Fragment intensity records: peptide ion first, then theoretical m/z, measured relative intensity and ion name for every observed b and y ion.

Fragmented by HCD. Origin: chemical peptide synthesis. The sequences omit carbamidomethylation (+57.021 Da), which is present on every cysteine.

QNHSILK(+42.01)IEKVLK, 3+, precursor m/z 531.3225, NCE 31
- 147.113 <63> y1
- 260.197 <33> y2
- 359.265 <9> y3
- 365.247 <6> y6++
- 432.240 <8> b7++
- 450.300 <35> y7++
- 467.200 <5> b4
- 487.360 <27> y4
- 506.842 <41> y8++
- 580.284 <16> b5
- 606.900 <27> y10++
- 616.403 <81> y5
- 666.885 <7> b11++
- 693.368 <78> b6
- 723.427 <18> b12++
- 729.487 <100> y6
- 732.451 <15> y12++
- 863.473 <19> b7
- 899.592 <50> y7
- 1012.677 <15> y8
- 1105.600 <8> b9

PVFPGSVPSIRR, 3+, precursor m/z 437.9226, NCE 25
- 175.119 <2> y1
- 197.128 <30> b2
- 314.698 <3> y5++
- 344.197 <10> b3
- 436.259 <6> y8++
- 484.785 <88> y9++
- 558.320 <100> y10++
- 607.854 <20> y11++
- 628.389 <5> y5

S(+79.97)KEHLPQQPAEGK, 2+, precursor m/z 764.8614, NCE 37
- 147.113 <6> y1
- 204.134 <29> y2
- 296.101 <1> b2
- 315.166 <17> y6++
- 333.177 <15> y3
- 404.214 <7> y4
- 425.143 <2> b3
- 427.722 <2> y8++
- 484.264 <2> y9++
- 501.267 <84> y5
- 552.793 <4> y10++
- 562.202 <2> b4
- 617.315 <1> y11++
- 629.325 <6> y6
- 675.286 <4> b5
- 757.384 <4> y7
- 854.437 <100> y8
- 967.521 <16> y9
- 1028.456 <2> b8
- 1104.580 <16> y10
- 1233.622 <4> y11

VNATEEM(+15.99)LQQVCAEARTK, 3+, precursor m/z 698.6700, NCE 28
- 147.113 <2> y1
- 214.119 <58> b2
- 248.160 <1> y2
- 285.156 <21> b3
- 386.203 <4> b4
- 404.262 <4> y3
- 418.208 <5> y7++
- 467.742 <1> y8++
- 475.299 <8> y4
- 515.246 <1> b5
- 531.772 <4> y9++
- 595.801 <6> y10++
- 652.343 <9> y11++
- 675.378 <10> y6
- 725.861 <14> y12++
- 790.382 <35> y13++
- 835.409 <27> y7
- 854.903 <57> y14++
- 905.427 <71> y15++
- 934.477 <14> y8
- 940.946 <100> y16++
- 997.967 <37> y17++
- 1062.536 <12> y9
- 1160.525 <2> b10
- 1190.595 <6> y10
- 1303.679 <2> y11

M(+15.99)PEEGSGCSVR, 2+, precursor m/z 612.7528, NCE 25
- 175.119 <18> y1
- 245.095 <34> b2
- 274.187 <11> y2
- 361.219 <12> y3
- 374.138 <37> b3
- 503.181 <39> b4
- 521.250 <11> y4
- 539.235 <44> y10++
- 578.271 <35> y5
- 665.304 <45> y6
- 722.325 <100> y7
- 851.368 <78> y8
- 980.410 <48> y9
- 1077.463 <34> y10

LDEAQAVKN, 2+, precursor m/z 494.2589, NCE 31
- 133.061 <37> y1
- 229.118 <100> b2
- 261.156 <73> y2
- 358.161 <29> b3
- 360.224 <18> y3
- 429.198 <18> b4
- 431.261 <36> y4
- 559.320 <26> y5
- 628.294 <16> b6
- 630.357 <40> y6
- 759.400 <72> y7
- 874.427 <72> y8

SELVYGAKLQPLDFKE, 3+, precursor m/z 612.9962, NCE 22
- 217.082 <27> b2
- 330.166 <33> b3
- 374.697 <7> y6++
- 423.224 <6> y3
- 429.234 <17> b4
- 538.251 <2> y4
- 545.301 <3> b10++
- 559.316 <1> y9++
- 592.298 <3> b5
- 594.835 <3> y10++
- 623.346 <29> y11++
- 704.877 <100> y12++
- 748.388 <15> y6
- 754.411 <41> y13++
- 810.953 <35> y14++
- 961.535 <1> b9
- 1089.594 <2> b10

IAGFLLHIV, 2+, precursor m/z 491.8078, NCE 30
- 118.086 <5> y1
- 185.128 <100> b2
- 231.170 <11> y2
- 242.150 <21> b3
- 368.229 <77> y3
- 389.218 <12> b4
- 481.313 <29> y4
- 502.302 <7> b5
- 594.397 <22> y5
- 741.466 <10> y6
- 752.445 <48> b7
- 798.487 <90> y7
- 869.524 <85> y8

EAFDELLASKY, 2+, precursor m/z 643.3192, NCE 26
- 182.081 <24> y1
- 201.087 <37> b2
- 310.176 <35> y2
- 348.155 <5> b3
- 397.208 <52> y3
- 463.182 <7> b4
- 468.245 <100> y4
- 543.279 <9> y9++
- 581.329 <86> y5
- 592.225 <6> b5
- 694.413 <61> y6
- 705.309 <13> b6
- 818.393 <11> b7
- 823.456 <48> y7
- 889.430 <8> b8
- 938.483 <92> y8
- 976.462 <5> b9
- 1085.551 <87> y9
- 1104.557 <2> b10
- 1156.589 <10> y10

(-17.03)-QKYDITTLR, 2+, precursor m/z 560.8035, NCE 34
- 175.119 <21> y1
- 240.134 <69> b2
- 288.203 <8> y2
- 389.251 <25> y3
- 403.198 <29> b3
- 490.298 <100> y4
- 505.287 <3> y8++
- 518.225 <43> b4
- 603.382 <61> y5
- 631.309 <8> b5
- 718.409 <84> y6
- 732.356 <1> b6
- 881.473 <71> y7